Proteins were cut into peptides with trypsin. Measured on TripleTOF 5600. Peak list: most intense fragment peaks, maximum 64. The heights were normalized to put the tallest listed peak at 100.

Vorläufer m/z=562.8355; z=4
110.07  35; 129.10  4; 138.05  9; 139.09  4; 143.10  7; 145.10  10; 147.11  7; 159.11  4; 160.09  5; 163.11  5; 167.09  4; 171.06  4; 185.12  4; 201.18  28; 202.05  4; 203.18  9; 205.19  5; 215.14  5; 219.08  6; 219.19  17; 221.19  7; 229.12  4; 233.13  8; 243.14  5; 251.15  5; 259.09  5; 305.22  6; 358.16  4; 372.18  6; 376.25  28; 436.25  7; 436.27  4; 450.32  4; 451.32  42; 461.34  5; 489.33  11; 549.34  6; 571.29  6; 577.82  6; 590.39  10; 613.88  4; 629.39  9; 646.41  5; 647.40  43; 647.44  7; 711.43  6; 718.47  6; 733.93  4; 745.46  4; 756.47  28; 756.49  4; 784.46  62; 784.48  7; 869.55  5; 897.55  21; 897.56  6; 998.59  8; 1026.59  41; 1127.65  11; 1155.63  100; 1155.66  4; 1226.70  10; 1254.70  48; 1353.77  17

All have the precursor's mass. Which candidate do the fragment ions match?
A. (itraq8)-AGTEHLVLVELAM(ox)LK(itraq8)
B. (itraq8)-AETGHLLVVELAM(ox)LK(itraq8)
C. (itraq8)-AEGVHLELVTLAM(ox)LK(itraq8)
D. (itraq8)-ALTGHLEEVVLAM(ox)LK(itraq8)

D, i.e. (itraq8)-ALTGHLEEVVLAM(ox)LK(itraq8).

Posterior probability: 99%
Ions assigned: 110.07 immonium H, 229.12 internal EV, 243.14 internal LE, 251.15 internal HL, 259.09 internal EE, 358.16 internal EEV, 372.18 internal LEE, 376.25 b1, 451.32 y1, 461.34 a2, 489.33 b2, 590.39 b3, 629.39 b4-H2O, 647.40 b4, 647.44 y3-CH4SO, 711.43 y3, 718.47 y4-CH4SO, 733.93 b11(2+), 756.47 a5, 784.46 b5, 869.55 a6, 897.55 b6, 998.59 a7, 1026.59 b7, 1155.63 b8, 1226.70 a9, 1254.70 b9, 1353.77 b10